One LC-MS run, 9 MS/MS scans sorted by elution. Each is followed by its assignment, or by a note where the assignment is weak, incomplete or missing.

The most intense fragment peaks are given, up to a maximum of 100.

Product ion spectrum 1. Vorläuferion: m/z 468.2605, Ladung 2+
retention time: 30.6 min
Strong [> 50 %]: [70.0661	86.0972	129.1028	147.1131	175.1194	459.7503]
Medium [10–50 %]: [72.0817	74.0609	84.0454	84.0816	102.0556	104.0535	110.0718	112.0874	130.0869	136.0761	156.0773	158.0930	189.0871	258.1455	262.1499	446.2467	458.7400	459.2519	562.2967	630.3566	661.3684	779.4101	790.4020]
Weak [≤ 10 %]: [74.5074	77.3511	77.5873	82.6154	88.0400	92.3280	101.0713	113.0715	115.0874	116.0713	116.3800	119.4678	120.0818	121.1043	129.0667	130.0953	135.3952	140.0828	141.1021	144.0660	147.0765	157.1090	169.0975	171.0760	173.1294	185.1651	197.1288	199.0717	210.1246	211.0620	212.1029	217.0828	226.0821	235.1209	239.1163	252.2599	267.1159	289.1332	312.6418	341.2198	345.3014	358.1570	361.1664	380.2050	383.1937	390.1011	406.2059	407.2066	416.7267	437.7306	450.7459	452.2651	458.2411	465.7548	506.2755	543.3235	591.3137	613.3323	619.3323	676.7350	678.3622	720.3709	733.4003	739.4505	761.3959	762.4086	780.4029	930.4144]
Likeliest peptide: RTATLSMR (0.99)
Mods: none
Share of listed intensity explained: 31%
Precursor neutral mass: 934.506 Da
Residues whose order the peaks leave open: A3-T4
Fragment annotation:
74.0609,Imm-T
86.0972,Imm-L/I
104.0535,Imm-M
112.0874,Imm-R-NH3
157.1090,y1-H2O
158.0930,y1-NH3
175.1194,y1
289.1332,y2-NH3
459.2519,parent-H2O++
459.7503,parent-NH3++
506.2755,y4
543.3235,b5
613.3323,b6-NH3
630.3566,b6
678.3622,y6
733.4003,a7
761.3959,b7
779.4101,y7

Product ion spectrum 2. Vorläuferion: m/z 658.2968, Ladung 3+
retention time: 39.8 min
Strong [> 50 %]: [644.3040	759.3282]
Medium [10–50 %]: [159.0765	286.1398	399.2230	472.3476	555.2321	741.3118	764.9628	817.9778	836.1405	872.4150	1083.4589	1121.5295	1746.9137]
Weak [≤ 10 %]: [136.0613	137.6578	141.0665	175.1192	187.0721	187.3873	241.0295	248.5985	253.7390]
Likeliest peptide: ADGTC[Carbamidomethyl]HVTTASLDGESSHK (0.90)
Mods: carbamidomethylation on C5
Share of listed intensity explained: 55%
Precursor neutral mass: 1971.869 Da
Residues whose order the peaks leave open: A1-D2, G3-S11, G14-K19
Fragment annotation:
159.0765,a2
187.0721,b2
286.1398,int. LDG
644.3040,y6
759.3282,y7
872.4150,y8
1083.4589,b11-H2O

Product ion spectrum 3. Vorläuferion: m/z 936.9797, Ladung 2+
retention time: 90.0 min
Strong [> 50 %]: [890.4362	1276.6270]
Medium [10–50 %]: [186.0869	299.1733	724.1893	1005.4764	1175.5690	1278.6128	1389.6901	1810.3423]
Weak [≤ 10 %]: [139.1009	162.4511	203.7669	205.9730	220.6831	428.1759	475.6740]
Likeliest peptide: GQLGQITGLDPAGPEYTR (0.90)
Mods: none
Share of listed intensity explained: 77%
Precursor neutral mass: 1871.945 Da
Residues whose order the peaks leave open: G1-Q2, G4-Q5, G8-L9, P11-R18
Fragment annotation:
186.0869,b2
299.1733,b3
890.4362,y8
1005.4764,y9
1175.5690,y11
1276.6270,y12
1389.6901,y13

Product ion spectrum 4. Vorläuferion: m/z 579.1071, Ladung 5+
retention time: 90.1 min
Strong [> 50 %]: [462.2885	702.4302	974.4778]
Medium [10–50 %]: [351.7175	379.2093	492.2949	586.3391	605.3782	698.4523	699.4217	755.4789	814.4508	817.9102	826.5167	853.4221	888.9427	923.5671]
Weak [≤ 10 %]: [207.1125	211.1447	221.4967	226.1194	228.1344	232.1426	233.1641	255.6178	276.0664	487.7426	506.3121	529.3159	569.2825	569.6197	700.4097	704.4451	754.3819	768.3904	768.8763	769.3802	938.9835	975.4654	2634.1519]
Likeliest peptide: LVQYDHHYLHTQVAAVGQEPLLFGR (0.90)
Mods: none
Share of listed intensity explained: 45%
Precursor neutral mass: 2890.499 Da
Residues whose order the peaks leave open: L1-V13, V16-E19, G24-R25
Fragment annotation:
211.1447,int. PL
228.1344,int. VQ
232.1426,y2
351.7175,y6++
379.2093,y3
492.2949,y4
569.2825,b14+++
569.6197,b14+++ isotope
605.3782,y5
702.4302,y6
814.4508,y7-NH3
817.9102,b13++
853.4221,b14++
888.9427,b15++
Probably co-isolated: FSPAGPILSIR (2+), giving y6 698.4523, y7 755.4789, y8 826.5167, y9 923.5671

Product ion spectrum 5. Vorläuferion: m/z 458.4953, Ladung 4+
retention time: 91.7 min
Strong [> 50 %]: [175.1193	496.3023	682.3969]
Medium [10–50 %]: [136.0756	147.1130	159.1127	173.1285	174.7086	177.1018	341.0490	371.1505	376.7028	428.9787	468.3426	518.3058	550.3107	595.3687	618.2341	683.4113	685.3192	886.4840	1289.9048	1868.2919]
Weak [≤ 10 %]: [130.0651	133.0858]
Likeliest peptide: KEGEPGSLFGFSVALHR (0.90)
Mods: none
Share of listed intensity explained: 51%
Precursor neutral mass: 1829.952 Da
Residues whose order the peaks leave open: K1-S7, L8-F9, G10-F11, A14-H16
Fragment annotation:
175.1193,y1
496.3023,y4
595.3687,y5
682.3969,y6
685.3192,b7
886.4840,y8

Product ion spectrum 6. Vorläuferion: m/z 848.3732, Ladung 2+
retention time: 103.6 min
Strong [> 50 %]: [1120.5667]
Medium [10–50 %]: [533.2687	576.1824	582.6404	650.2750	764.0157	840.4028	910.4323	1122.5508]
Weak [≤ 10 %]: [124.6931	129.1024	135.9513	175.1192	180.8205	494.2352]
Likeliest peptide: DDDETPIFLSPC[Carbamidomethyl]MR (0.90)
Mods: carbamidomethylation on C12
Share of listed intensity explained: 67%
Precursor neutral mass: 1694.732 Da
Residues whose order the peaks leave open: D1-T5, P6-I7, F8-L9, S10-M13
Fragment annotation:
175.1192,y1
576.1824,b5
650.2750,y5
910.4323,y7
1120.5667,y9

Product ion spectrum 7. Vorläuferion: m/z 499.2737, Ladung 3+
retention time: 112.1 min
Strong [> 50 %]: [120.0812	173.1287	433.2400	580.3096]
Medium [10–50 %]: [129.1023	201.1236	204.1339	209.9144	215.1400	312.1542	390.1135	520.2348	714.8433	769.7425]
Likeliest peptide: TVLESISSVFGTAGK (0.90)
Mods: none
Share of listed intensity explained: 78%
Precursor neutral mass: 1494.799 Da
Residues whose order the peaks leave open: T1-V2, L3-V9, G11-A13, G14-K15
Fragment annotation:
120.0812,Imm-F
129.1023,y1-H2O
173.1287,a2
201.1236,b2
204.1339,y2
433.2400,y5
580.3096,y6

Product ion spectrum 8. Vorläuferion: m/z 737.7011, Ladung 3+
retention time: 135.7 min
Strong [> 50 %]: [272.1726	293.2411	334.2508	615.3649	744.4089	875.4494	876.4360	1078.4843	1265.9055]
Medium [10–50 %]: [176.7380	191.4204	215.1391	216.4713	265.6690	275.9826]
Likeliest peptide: KNPNFDVC[Carbamidomethyl]TLFMEVMLPR (0.60)
Precursor neutral mass: 2210.081 Da
Fragment annotation:
272.1726,y2
615.3649,y5
744.4089,y6
875.4494,y7

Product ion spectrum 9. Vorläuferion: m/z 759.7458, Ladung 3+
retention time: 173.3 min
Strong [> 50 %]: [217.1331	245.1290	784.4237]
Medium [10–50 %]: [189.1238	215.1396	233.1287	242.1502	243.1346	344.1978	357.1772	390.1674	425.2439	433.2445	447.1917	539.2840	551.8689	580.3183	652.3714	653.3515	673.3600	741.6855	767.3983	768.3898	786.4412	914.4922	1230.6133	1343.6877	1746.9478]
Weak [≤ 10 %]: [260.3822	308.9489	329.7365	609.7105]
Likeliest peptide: LENLSLNPYEGLLLQFPFVA (0.90)
Mods: none
Share of listed intensity explained: 80%
Precursor neutral mass: 2276.216 Da
Residues whose order the peaks leave open: L1-E2, L4-N7, P8-G11, L13-Q15, P17-F18, V19-A20
Fragment annotation:
189.1238,y2
215.1396,a2
217.1331,int. FP-CO
242.1502,int. LQ
243.1346,b2
245.1290,int. FP
344.1978,int. PFV
357.1772,b3
390.1674,int. PYE
433.2445,y4
447.1917,int. PYEG
539.2840,b5-H2O
580.3183,y5
652.3714,b6-H2O
653.3515,b6-NH3
673.3600,int. PYEGLL
767.3983,b7-NH3
784.4237,b7
1230.6133,b11
1343.6877,b12

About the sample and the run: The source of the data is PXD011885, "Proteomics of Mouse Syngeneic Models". The sample was sourced from Mus musculus. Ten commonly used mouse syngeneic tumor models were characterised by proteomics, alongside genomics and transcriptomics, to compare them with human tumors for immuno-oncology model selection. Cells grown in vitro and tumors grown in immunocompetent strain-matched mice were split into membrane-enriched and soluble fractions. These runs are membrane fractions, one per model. The sample: strain: RENCA; tumor type: renal cancer; extract: membrane-enriched fraction. Protein digestion was performed with trypsin. Spectra were acquired by HCD fragmentation; the instrument was Q Exactive.